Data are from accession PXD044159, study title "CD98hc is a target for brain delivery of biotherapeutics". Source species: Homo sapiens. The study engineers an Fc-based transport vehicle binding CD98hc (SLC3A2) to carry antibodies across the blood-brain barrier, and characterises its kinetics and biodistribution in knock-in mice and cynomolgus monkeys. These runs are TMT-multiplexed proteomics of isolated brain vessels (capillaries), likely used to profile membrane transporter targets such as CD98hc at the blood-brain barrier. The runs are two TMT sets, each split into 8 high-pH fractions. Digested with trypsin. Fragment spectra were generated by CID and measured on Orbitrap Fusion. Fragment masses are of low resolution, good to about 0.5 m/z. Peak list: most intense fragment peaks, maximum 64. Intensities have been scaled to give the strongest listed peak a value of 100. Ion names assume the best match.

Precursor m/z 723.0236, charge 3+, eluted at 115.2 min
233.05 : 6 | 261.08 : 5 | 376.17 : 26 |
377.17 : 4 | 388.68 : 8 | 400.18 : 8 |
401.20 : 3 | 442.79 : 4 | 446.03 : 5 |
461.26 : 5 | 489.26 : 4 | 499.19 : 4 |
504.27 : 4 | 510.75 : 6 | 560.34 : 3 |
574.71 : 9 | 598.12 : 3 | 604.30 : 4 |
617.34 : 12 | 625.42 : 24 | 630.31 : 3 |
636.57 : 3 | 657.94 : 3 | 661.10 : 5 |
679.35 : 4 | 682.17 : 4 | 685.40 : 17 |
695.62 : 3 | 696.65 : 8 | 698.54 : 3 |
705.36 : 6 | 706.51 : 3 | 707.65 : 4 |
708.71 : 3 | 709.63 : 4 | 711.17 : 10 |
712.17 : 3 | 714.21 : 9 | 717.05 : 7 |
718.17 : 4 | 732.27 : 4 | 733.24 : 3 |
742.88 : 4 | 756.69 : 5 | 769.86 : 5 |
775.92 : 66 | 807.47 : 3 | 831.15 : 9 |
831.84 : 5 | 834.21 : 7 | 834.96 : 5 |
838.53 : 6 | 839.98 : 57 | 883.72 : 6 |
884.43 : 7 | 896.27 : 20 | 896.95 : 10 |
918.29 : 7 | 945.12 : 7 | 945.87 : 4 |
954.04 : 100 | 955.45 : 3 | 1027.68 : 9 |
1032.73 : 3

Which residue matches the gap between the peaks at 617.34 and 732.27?
Taking the difference yields 114.93, in agreement with aspartate (D), residue mass 115.03.

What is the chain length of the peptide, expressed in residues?
It contains 15 residues.

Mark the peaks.
b2 261.08; y1 or b3 376.17; y4++ 388.68; b4 489.26; y7++ or b9++ 574.71; b5 617.34; y8++ 625.42; y14+++ 685.40; b6-H2O 714.21; b6 732.27; y10++ 775.92; y11-H2O++ or y11-NH3++ 831.15; y11++ 839.98; b14++ or y12++ 896.27; b7 918.29; y13++ 954.04; y14++ 1027.68

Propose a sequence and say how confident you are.
IFDLQDWTQEDERDK[+229.1629] (secure)

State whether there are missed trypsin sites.
Yes, 1: after R13.

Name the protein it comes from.
Succinate--CoA ligase [ADP-forming] subunit beta, mitochondrial (SUCLA2, Q9P2R7), residues 288 to 302.